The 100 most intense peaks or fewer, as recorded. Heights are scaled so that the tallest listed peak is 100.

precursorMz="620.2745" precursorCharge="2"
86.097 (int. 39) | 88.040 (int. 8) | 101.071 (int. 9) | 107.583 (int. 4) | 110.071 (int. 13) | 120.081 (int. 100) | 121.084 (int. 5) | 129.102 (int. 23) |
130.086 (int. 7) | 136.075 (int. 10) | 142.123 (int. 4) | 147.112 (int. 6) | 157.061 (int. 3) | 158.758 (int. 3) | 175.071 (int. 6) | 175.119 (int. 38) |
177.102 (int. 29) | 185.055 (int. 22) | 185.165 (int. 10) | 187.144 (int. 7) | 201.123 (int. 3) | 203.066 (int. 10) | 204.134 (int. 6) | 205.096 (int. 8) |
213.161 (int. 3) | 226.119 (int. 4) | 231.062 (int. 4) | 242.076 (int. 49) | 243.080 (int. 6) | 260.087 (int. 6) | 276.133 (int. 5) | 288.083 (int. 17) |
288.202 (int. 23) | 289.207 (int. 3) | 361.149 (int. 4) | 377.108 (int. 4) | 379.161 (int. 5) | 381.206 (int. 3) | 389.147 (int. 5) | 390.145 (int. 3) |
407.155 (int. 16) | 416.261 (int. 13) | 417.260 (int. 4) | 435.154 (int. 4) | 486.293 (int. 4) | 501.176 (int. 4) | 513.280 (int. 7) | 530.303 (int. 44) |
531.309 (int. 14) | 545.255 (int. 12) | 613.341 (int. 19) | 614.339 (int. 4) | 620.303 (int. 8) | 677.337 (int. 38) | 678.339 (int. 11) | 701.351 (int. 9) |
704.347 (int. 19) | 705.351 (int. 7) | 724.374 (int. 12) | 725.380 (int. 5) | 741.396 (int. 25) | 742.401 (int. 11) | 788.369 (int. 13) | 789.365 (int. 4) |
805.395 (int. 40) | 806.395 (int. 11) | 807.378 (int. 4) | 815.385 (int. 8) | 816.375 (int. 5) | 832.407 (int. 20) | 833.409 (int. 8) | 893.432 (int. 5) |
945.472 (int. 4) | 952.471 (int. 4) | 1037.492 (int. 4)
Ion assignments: none
Putative peptide: not identified
Observed mass: 1238.534 Da

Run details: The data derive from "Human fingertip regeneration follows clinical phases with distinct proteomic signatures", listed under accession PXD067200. Origin (species): Homo sapiens. Proteolysis was carried out with trypsin. Instrument: Q Exactive HF.